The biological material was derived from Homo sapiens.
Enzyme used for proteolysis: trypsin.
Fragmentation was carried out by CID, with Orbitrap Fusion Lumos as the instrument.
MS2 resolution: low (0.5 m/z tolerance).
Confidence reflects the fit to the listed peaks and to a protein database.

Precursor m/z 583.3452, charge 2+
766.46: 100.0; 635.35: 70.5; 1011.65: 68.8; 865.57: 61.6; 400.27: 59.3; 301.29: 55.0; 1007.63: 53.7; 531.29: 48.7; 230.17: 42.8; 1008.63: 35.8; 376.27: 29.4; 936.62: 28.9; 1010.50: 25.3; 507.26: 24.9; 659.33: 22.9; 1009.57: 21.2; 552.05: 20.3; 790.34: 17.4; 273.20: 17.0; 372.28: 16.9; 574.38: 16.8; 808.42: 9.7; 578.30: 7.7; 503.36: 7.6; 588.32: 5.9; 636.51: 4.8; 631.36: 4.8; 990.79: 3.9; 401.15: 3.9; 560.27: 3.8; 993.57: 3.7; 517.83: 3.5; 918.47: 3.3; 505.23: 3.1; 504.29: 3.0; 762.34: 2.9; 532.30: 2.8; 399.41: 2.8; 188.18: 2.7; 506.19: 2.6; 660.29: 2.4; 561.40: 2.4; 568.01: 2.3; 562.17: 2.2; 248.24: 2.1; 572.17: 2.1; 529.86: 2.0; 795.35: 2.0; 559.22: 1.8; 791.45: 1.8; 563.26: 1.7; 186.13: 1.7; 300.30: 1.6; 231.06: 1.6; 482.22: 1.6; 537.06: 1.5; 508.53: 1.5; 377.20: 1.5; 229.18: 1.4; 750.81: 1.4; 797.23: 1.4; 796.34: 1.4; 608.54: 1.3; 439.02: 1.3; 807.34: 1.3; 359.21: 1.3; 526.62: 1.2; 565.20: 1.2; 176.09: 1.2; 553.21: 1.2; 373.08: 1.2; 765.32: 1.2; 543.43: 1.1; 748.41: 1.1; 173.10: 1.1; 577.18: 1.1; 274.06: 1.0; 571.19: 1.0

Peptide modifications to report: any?
Yes, it carries a TMT 6/10/11-plex tag on the N-terminus and a TMT 6/10/11-plex tag on K7.

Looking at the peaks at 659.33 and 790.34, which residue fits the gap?
gap=131.01; residue=methionine (M); residue mass=131.04

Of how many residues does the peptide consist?
Its length is 7 residues.

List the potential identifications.
[TMT6plex]-AVMGAMK[TMT6plex]
Match probability: 0.99

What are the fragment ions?
mz,ion
273.20,a1
301.29,b1
372.28,a2
376.27,y1
377.20,y1 M+1
400.27,b2
401.15,b2 M+1
503.36,a3
507.26,y2
531.29,b3
532.30,b3 M+1
574.38,precursor-H2O++
578.30,y3
588.32,b4
631.36,a5
635.35,y4
636.51,y4 M+1
659.33,b5
660.29,b5 M+1
762.34,a6
766.46,y5
790.34,b6
791.45,b6 M+1
865.57,y6